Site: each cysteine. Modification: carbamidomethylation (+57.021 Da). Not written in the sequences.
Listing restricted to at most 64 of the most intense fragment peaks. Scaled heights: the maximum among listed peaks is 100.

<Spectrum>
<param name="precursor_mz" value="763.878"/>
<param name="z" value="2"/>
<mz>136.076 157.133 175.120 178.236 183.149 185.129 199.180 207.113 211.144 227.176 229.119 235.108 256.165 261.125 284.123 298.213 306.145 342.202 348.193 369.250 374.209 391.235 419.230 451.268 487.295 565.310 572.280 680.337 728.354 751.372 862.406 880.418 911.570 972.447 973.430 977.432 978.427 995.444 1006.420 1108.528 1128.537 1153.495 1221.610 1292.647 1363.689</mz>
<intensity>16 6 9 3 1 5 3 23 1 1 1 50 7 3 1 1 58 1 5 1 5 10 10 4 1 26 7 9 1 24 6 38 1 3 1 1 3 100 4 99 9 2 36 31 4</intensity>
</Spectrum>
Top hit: YAALLDEADNYIR
Assignment confidence: confident
Monoisotopic mass: 1525.7413 Da
Explained intensity: 92%
Bond coverage: 11 of 12
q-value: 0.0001
Residues the ladder does not order: Y11-I12
Annotated peaks:
| m/z | ion |
|---|---|
| 175.120 | y1 |
| 451.268 | y3 |
| 565.310 | y4 |
| 680.337 | y5 |
| 751.372 | y6 |
| 880.418 | y7 |
| 995.444 | y8 |
| 1108.528 | y9 |
| 1221.610 | y10 |
| 1292.647 | y11 |
| 1363.689 | y12 |
| 235.108 | b2 |
| 306.145 | b3 |
| 419.230 | b4 |
| 862.406 | y7-H2O |
| 977.432 | y8-H2O |
| 207.113 | a2 |
| 391.235 | a4 |
| 157.133 | int. AL-CO |
| 185.129 | int. AL |
| 199.180 | int. LL-CO |
| 227.176 | int. LL |
| 229.119 | int. LD |
| 256.165 | int. AAL |
| 298.213 | int. ALL |
| 342.202 | int. LLD |
| 369.250 | int. AALL |
| 136.076 | imm Y |

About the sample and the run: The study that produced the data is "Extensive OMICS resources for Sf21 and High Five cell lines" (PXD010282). The study's record names Spodoptera frugiperda and Trichoplusia ni. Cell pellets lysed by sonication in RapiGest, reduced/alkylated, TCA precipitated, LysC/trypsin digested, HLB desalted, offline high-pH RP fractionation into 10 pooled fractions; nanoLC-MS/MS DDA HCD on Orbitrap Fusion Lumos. The sample: strain: High Five; material: cells; extract: tryptic peptides, high pH reversed-phase prefractionated; method: MaxQuant Andromeda peak list, HCD FTMS. The proteins were cleaved with trypsin. These are deconvoluted peaks, so an ion of higher charge, the precursor included, can appear at its 1+ m/z.